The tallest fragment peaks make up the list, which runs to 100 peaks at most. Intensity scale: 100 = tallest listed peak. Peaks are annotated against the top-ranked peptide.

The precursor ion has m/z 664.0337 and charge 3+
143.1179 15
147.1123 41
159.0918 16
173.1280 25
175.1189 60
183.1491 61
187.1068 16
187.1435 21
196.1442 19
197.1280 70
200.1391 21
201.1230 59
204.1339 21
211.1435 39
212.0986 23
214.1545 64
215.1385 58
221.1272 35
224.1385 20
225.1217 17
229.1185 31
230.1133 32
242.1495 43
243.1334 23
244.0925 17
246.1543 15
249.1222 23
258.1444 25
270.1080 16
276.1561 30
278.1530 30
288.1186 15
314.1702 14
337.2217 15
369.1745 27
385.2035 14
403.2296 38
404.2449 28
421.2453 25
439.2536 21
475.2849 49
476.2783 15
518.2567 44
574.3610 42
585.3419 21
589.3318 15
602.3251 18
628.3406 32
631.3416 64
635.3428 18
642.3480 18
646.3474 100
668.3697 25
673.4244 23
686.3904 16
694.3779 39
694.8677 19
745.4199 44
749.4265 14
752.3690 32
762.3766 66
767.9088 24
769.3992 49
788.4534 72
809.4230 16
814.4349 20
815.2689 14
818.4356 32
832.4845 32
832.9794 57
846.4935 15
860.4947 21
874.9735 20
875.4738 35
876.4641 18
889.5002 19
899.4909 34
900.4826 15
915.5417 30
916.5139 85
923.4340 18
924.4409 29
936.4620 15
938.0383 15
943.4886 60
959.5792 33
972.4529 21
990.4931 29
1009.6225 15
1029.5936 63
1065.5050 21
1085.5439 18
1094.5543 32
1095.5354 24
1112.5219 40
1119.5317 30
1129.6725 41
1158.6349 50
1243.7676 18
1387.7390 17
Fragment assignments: [(147.1123, "y1+"), (214.1545, "a2+"), (224.1385, "b2-H2O+"), (225.1217, "b2-NH3+"), (242.1495, "b2+"), (258.1444, "y2-H2O+"), (276.1561, "y2+"), (314.1702, "internal DVV"), (337.2217, "y6++"), (404.2449, "y3+"), (439.2536, "b4-NH3+"), (475.2849, "y4+"), (574.3610, "y5+"), (585.3419, "b5-H2O+"), (635.3428, "y11-NH3++"), (673.4244, "y6+"), (686.3904, "b6-H2O+"), (694.3779, "y12++"), (767.9088, "y13++"), (788.4534, "y7+"), (809.4230, "y14-H2O++"), (814.4349, "b7-H2O+"), (818.4356, "y14++"), (874.9735, "y15++"), (875.4738, "y15++ isotope"), (899.4909, "y8-NH3+"), (916.5139, "y8+"), (943.4886, "b8-H2O+"), (1029.5936, "y9+"), (1158.6349, "y10+"), (1387.7390, "y12+")]
Interpretation: QLITFTQELQDVVAKEK
Confidence: very high
Alternatives: none in contention
PTMs: none
Error: +0.5 ppm
Backbone bonds with an ion: 14 of 16
Protein match: Titin (Ttn, A2ASS6)
Protein positions: 2178-2194
Neutral mass: 1989.079 Da

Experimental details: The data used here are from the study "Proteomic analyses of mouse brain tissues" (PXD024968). The specimen is from Mus musculus. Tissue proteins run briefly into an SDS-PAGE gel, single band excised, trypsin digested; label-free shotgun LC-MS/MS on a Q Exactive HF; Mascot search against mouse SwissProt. Digestion enzyme: trypsin. Fragmentation: HCD; instrument: Q Exactive HF.